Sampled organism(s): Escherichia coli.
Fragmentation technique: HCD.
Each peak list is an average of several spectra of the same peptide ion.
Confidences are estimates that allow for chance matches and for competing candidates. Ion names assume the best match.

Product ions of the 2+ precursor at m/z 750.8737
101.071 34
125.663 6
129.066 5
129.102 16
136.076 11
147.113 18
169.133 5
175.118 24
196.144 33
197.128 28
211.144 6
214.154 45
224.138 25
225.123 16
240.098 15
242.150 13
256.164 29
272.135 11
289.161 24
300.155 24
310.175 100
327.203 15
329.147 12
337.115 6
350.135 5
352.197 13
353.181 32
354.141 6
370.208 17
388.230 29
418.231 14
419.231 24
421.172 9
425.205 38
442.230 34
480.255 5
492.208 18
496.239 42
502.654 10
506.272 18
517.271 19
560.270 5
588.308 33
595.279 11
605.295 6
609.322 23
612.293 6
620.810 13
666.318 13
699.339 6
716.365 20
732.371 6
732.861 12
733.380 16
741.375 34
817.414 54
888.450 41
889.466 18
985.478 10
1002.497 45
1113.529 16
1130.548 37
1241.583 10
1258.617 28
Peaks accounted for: [(175.118, "y1+"), (289.161, "y2+"), (388.230, "y3+"), (517.271, "y4+"), (588.308, "y5+"), (716.365, "y6+"), (817.414, "y7+"), (888.450, "y8+"), (1002.497, "y9+"), (242.150, "b2+"), (370.208, "b3+"), (272.135, "y2-NH3+"), (699.339, "y6-NH3+"), (1241.583, "y11-H2O+"), (224.138, "b2-H2O+"), (225.123, "b2-NH3+"), (352.197, "b3-H2O+"), (353.181, "b3-NH3+"), (595.279, "b5-H2O+"), (666.318, "b6-H2O+"), (101.071, "a1+"), (214.154, "a2+"), (300.155, "int(AEV)"), (329.147, "int(QAE)"), (889.466, "y8+ isotope")]
First choice: QLQQ(+0.98)NATQAEVNR [75%]; else QLQ(+0.98)QNATQAEVNR [15%]; else Q(+0.98)LQQNATQAEVNR [5%]
These differ only in where the modification sits.
Organism: Escherichia coli